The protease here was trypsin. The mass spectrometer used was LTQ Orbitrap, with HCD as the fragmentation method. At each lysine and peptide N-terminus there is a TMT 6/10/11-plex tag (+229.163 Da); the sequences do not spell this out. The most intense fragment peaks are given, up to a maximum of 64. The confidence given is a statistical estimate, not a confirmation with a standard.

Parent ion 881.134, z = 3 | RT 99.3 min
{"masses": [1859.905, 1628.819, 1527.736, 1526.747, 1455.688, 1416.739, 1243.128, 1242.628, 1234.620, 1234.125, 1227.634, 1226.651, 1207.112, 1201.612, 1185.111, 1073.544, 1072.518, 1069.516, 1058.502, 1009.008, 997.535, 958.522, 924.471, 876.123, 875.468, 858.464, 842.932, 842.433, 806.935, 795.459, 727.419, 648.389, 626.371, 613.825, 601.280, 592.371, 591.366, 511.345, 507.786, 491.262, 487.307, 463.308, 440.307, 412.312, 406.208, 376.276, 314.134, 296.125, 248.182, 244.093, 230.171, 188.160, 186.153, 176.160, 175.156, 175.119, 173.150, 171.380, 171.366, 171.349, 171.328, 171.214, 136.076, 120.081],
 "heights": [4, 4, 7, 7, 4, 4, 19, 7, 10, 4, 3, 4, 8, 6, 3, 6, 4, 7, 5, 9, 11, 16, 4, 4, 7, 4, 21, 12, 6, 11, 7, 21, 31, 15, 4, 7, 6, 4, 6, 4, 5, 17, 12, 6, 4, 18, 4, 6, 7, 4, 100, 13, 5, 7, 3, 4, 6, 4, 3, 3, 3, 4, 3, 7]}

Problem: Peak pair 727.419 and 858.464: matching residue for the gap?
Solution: Gap 131.045: methionine (M), residue mass 131.040.

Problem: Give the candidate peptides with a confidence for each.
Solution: PLADTMRPDTLQDYFGQSK (confidence 90%)

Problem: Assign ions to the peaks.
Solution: F immonium 120.08, Y immonium 136.08, intact tag 230.17, int. PDT-H2O 296.13, int. PDT 314.13, y(1) 376.28, a(2) 412.31, b(2) 440.31, y(2) 463.31, b(7) 2+ 507.79, b(3) 511.35, y(3) 591.37, b(9) 2+ 613.83, b(4) 626.37, y(4) 648.39, b(5) 727.42, y(5) 795.46, b(13) 2+ 842.43, b(13) 2+ isotope 842.93, b(6) 858.46, y(6) 958.52, b(7)-NH3 997.54, y(7) 1073.54, y(8) 1201.61, b(9) 1226.65